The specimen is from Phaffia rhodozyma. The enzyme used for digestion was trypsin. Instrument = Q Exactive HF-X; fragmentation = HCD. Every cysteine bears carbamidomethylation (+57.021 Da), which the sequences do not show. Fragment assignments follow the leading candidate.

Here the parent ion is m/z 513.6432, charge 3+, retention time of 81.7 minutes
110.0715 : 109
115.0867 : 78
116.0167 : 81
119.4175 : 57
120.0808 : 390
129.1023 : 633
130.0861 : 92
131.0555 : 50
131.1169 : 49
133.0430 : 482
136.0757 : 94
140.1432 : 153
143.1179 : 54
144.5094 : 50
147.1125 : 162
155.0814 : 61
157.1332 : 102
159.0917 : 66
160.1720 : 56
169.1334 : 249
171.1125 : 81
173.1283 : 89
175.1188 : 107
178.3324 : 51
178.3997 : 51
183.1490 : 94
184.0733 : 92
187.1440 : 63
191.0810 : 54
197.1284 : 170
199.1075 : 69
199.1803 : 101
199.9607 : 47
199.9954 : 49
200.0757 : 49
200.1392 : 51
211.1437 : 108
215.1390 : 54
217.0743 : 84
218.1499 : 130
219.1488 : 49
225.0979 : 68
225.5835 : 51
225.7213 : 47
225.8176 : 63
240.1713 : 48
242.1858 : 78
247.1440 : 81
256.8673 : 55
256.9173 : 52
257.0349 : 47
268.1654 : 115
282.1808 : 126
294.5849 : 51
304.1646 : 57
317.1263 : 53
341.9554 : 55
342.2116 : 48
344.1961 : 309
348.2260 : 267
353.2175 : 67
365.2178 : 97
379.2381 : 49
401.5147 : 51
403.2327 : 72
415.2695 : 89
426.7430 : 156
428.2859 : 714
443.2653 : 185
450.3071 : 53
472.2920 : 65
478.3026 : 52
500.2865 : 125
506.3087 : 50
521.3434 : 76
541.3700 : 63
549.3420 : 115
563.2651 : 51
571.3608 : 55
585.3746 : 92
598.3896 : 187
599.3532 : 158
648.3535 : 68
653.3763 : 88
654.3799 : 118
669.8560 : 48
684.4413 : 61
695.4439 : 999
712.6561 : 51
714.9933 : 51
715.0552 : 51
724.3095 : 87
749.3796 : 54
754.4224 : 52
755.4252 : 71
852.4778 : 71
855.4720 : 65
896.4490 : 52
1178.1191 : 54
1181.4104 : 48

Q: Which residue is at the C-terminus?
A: Residue: lysine (K).

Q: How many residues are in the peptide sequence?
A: Residue count: 14.

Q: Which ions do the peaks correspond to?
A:
147.1125,y1
218.1499,y2
428.2859,y4
541.3700,y5
598.3896,y6
695.4439,y7
348.2260,y7 2+
855.4720,y8
242.1858,b2
585.3746,b5
684.4413,b6
129.1023,y1-H2O
130.0861,y1-NH3
200.1392,y2-H2O
211.1437,b4-NH3 2+
268.1654,internal PGL
282.1808,internal PLA
344.1961,internal PVF
365.2178,internal PGLP
443.2653,internal PVFV
472.2920,internal KPVF
478.3026,internal PGLPL
549.3420,internal PGLPLA
120.0808,immonium F
133.0430,immonium C(cam)

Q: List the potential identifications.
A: IKPVFVCPGLPLAK (confident, 99%)

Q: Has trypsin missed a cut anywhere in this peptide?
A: No missed cleavages.